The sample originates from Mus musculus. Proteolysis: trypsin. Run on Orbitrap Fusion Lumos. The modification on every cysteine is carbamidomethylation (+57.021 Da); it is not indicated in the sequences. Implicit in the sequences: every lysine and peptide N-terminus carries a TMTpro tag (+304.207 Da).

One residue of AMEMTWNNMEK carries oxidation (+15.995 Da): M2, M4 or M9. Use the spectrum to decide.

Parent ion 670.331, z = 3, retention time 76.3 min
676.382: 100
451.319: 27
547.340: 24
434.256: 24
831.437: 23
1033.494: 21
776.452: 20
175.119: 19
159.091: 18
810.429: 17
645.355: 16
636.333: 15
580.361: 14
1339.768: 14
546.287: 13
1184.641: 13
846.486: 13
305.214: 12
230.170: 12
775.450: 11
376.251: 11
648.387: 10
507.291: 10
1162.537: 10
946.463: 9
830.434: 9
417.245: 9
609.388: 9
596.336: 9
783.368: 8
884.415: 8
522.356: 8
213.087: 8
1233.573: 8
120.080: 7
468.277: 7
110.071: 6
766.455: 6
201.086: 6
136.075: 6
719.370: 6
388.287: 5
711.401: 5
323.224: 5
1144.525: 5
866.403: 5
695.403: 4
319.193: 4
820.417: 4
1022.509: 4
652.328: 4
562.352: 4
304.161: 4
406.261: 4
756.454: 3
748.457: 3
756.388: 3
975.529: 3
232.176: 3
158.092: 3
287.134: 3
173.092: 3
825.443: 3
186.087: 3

b2 at 507.291 and b3 at 636.333: consistent with M4, not with M2. On the basis of y3 at 711.401, b4 at 783.368 and b5 at 884.415, the site that fits is M4, not M9. The modification sits at M4, so the peptide is AMEM(ox)TWNNMEK.

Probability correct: 0.98
Labelled peaks: y1 = 451.319, immonium W = 159.091, b3 = 636.333, y2 = 580.361, cleaved tag = 305.214, b1 = 376.251, b2 = 507.291, b4 = 783.368, b5 = 884.415, b4-CH4SO = 719.370, y3 = 711.401, b5-H2O = 866.403, b5-CH4SO = 820.417, y2-H2O = 562.352, y4 = 825.443
Probably co-isolated: ELEVAESDGQVELER (3+), giving y1 = 175.119, y2 = 304.161, y3 = 417.245, y4 = 546.287, b2 = 547.340, y5 = 645.355, b3 = 676.382, b4 = 775.450, y7 = 830.434, b5 = 846.486, b6 = 975.529